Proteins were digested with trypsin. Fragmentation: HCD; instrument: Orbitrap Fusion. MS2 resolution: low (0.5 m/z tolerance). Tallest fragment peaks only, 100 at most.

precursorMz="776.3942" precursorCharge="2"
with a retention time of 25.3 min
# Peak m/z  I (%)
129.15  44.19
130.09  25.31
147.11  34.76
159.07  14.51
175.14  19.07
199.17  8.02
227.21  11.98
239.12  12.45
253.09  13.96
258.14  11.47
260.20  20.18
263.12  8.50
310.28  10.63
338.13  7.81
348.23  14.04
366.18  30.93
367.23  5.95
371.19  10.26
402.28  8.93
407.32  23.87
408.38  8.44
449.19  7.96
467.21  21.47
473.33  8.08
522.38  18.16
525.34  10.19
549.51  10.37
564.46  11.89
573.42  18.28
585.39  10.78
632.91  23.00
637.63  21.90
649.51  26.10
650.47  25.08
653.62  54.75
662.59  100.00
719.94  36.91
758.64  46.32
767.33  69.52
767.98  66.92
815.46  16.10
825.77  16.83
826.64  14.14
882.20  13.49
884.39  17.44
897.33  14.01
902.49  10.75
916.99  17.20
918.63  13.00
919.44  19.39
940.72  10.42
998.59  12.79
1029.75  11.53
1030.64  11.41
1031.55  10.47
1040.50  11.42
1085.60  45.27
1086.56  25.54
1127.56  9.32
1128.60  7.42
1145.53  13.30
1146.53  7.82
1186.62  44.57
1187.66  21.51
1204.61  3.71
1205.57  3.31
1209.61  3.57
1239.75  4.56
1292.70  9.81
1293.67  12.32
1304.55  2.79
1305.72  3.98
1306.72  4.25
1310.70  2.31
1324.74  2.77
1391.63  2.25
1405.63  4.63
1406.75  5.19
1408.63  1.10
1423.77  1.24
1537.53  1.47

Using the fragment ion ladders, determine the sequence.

Neutral mass 1550.774 Da (precursor m/z 776.3942, 2+).

y ladder (C-terminus first), start = water + proton (19.018):
y1 147.11: +128.09 = K/Q
y2 260.20: +113.09 = L/I
y3 407.32: +147.12 = F
y4 522.38: +115.06 = D
y ion 998.59: +476.21 = residues not identified by this step
y ion 1085.60: +87.01 = S
y ion 1186.62: +101.02 = T
Mass difference, last y ion to MH+: 365.16 = residues not identified by this step

Starting from a proton (1.007), the b series reads from the N-terminus:
b ion 366.18: +365.17 = residues not identified by this step
b ion 467.21: +101.03 = T
b ion 815.46: +348.25 = residues not identified by this step
b ion 902.49: +87.03 = S
b ion 1145.53: +243.04 = a gap that may be D + K/Q, or E + N, or G + W, or R + S (this step gives no order)
b ion 1292.70: +147.17 = F
b ion 1405.63: +112.93 = L/I
(MH+ - H2O) less the final b ion: 128.14 = K/Q

Given the precursor mass, the b ion at 815.46 and the y ion at 998.59 break bonds that are 261.26 apart: a gap that may be F + N, or M(+15.99) + N (this step gives no order)
Given the precursor mass, the b ion at 902.49 and the y ion at 522.38 break bonds that are 127.92 apart: K/Q

The steps fix <gap 365.17>TS<gap 261.26>S(K/Q)DFL(K/Q), where a mass stands for residues that they leave open. I and L are not distinguished.

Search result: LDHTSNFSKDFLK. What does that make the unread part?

LDH weighs 365.170, for the gap of 365.17.
NF weighs 261.111, for the gap of 261.26.
Calculated mass 1550.773 Da; observed 1550.774 Da.

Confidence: 0.99
Peak labels: 129.15 -> y1-H2O; 147.11 -> y1; 260.20 -> y2; 338.13 -> a3; 348.23 -> b3-H2O; 366.18 -> b3; 367.23 -> b3 iso1; 407.32 -> y3; 408.38 -> y3 iso1; 449.19 -> b4-H2O; 467.21 -> b4; 522.38 -> y4; 573.42 -> b10^2; 662.59 -> y11^2; 719.94 -> y12^2; 767.33 -> precursor-H2O^2; 815.46 -> b7; 884.39 -> b8-H2O or y7; 902.49 -> b8; 998.59 -> y8; 1085.60 -> y9; 1086.56 -> y9 iso1; 1127.56 -> b10-H2O; 1145.53 -> b10; 1146.53 -> b10 iso1; 1186.62 -> y10; 1187.66 -> y10 iso1; 1292.70 -> b11; 1305.72 -> y11-H2O; 1306.72 -> y11-NH3; 1405.63 -> b12